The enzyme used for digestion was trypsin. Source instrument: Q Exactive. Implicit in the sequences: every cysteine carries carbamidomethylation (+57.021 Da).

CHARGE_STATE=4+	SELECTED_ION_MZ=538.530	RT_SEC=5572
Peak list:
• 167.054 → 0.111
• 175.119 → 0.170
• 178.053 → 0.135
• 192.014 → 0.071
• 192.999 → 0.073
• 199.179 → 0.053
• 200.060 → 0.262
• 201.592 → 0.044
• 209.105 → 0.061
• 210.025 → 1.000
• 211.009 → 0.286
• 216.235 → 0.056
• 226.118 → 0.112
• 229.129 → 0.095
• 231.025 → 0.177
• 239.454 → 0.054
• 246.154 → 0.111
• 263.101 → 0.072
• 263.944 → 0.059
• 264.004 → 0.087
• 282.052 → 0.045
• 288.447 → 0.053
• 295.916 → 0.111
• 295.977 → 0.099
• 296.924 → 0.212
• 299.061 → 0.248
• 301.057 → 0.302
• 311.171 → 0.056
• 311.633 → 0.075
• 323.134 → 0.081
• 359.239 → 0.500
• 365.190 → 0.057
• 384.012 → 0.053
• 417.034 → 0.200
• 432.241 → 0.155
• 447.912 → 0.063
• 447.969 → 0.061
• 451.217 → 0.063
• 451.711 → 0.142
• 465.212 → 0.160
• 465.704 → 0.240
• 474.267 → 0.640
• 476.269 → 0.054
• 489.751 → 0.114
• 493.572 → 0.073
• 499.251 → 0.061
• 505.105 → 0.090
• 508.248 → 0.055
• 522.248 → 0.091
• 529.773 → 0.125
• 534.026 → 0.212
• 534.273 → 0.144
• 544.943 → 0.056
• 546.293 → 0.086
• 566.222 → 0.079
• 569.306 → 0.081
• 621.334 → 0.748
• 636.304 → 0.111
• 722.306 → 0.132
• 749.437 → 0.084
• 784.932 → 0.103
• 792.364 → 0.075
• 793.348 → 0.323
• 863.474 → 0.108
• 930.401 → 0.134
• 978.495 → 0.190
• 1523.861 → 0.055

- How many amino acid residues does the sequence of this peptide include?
  19 residues.

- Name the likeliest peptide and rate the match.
  QDTTHGVAHLLN[+0.9840]NKFDIAR (0.98)

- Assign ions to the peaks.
  y1 175.119
AH internal 209.105
y2-NH3 229.129
y2 246.154
FD internal 263.101
y5++ 311.171
b6-H2O++ 311.633
y3 359.239
HGVA internal 365.190
y7++ 432.241
y11+++ 447.912
b9-H2O++ 465.212
b9-NH3++ 465.704
y4 474.267
y8++ 489.751
b10-NH3++ 522.248
precursor-H2O++++ 534.026
precursor-NH3++++ 534.273
y9++ 546.293
b5-NH3 566.222
y15+++ 569.306
y5 621.334
b12-NH3++ 636.304
b7-NH3 722.306
y6 749.437
y14++ 784.932
b8-H2O 792.364
b8-NH3 793.348
y7 863.474
b9-NH3 930.401
y8 978.495

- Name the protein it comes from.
  Uncharacterized protein (C3747_136g108, A0A2V2W9E3, Trypanosoma cruzi), residues 427 to 445; the same sequence is also encoded elsewhere (other genes: 3).